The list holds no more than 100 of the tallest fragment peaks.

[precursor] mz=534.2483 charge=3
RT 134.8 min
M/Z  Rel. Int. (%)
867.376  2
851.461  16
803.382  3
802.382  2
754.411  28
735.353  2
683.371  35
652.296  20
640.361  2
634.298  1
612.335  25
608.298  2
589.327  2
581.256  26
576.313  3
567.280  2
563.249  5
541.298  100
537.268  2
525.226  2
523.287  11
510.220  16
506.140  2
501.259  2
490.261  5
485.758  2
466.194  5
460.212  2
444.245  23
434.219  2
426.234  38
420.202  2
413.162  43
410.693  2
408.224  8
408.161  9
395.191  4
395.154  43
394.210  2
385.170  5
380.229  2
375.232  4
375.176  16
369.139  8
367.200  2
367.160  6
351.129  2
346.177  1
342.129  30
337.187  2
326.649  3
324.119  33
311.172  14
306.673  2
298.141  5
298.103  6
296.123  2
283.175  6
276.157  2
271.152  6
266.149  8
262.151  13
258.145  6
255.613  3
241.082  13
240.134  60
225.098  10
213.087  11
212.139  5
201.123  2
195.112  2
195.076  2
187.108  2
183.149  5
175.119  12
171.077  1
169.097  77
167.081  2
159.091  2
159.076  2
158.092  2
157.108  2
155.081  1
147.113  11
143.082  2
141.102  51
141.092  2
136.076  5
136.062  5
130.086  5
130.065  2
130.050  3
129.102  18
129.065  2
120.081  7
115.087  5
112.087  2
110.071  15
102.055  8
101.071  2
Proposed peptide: [+42.0106]-SET[+79.9663]APAAPAAAPPAEK
Probability correct: 0.65
Next best: [+42.0106]-S[+79.9663]ETAPAAPAAAPPAEK - 0.35
Localization is not certain.
Organism: Homo sapiens; Measured neutral mass: 1599.723 Da
Peak assignments under the best match: [(102.055, "a1"), (115.087, "internal AA-CO"), (129.102, "y1-H2O"), (130.050, "b1"), (130.086, "y1-NH3"), (141.102, "internal AP-CO"), (143.082, "internal AA"), (147.113, "y1"), (169.097, "internal AP"), (195.112, "internal PP"), (240.134, "internal APA"), (241.082, "b2-H2O"), (258.145, "y2-H2O"), (262.151, "y5-H2O^2+"), (266.149, "internal APP"), (271.152, "y5^2+"), (276.157, "y2"), (298.141, "internal PAE"), (306.673, "y6^2+"), (311.172, "internal APAA"), (337.187, "internal PAAP"), (342.129, "b3-H3PO4"), (395.191, "internal PPAE"), (408.224, "internal PAAPA"), (413.162, "b4-H3PO4"), (426.234, "y9^2+"), (444.245, "y4"), (510.220, "b5-H3PO4"), (523.287, "y5-H2O"), (541.298, "y5"), (581.256, "b6-H3PO4"), (612.335, "y6"), (652.296, "b7-H3PO4"), (683.371, "y7"), (754.411, "y8"), (851.461, "y9")]

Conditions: Taxon: Homo sapiens. Proteins were cut into peptides with trypsin. Precursors were fragmented using HCD; instrument: Q Exactive Plus.